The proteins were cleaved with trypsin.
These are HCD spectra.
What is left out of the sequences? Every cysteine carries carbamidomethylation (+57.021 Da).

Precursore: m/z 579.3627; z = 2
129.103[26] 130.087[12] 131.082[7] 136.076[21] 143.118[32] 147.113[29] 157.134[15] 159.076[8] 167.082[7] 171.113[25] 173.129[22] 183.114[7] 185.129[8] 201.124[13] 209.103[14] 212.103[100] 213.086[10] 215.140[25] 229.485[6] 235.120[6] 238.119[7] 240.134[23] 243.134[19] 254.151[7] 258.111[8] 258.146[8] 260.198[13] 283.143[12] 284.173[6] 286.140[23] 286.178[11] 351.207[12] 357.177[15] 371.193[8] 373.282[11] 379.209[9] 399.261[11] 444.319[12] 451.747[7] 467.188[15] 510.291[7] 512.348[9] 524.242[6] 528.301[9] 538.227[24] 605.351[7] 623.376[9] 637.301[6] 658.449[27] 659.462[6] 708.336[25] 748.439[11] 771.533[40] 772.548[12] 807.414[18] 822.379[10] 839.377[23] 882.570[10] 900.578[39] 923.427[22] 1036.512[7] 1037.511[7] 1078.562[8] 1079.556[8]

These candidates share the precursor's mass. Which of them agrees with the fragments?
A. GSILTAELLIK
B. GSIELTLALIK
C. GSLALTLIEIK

GSIELTLALIK, listed as B.

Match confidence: confident, 99%
Annotated peaks:
* 129.103 = y1-H2O
* 130.087 = y1-NH3
* 147.113 = y1
* 240.134 = b3-H2O
* 258.146 = b3
* 260.198 = y2
* 286.178 = internal TLA
* 373.282 = y3
* 399.261 = internal LTLA
* 444.319 = y4
* 658.449 = y6
* 771.533 = y7
* 882.570 = y8-H2O
* 900.578 = y8